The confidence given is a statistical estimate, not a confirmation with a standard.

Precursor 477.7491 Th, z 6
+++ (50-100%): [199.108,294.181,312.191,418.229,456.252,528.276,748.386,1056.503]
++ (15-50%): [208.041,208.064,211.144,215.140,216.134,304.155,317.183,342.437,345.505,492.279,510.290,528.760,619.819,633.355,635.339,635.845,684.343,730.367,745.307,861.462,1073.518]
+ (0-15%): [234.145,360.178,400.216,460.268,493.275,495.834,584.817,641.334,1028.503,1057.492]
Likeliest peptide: TPLPTLNERDTEQPTLGHLDSKPSSK (almost certain, 99%)
PTMs: none; Elemental formula: C122H201N35O44; Bond coverage: 14 of 25; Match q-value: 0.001; From protein: Serine/threonine-protein kinase MARK2 (MARK2, Q7KZI7); Protein's organism: Homo sapiens; Precursor neutral mass: 2860.451 Da
What each peak is:
199.11  b2
211.14  int(PL)
215.14  int(TL)
216.13  y2-H2O
234.15  y2
294.18  b3-H2O
304.16  y3-NH3
312.19  b3
317.18  y6++
400.22  y4-H2O
418.23  y4
456.25  y13+++
492.28  b5-H2O
510.29  b5
528.28  y10++
584.82  y11++
619.82  b11++
633.36  y6
635.34  y12++
635.85  y12++ 13C
684.34  b12++
730.37  y7-H2O
748.39  y7
861.46  y8

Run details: Organism of origin: Homo sapiens. Digested with trypsin. Note that the data were acquired on Q Exactive HF with HCD fragmentation.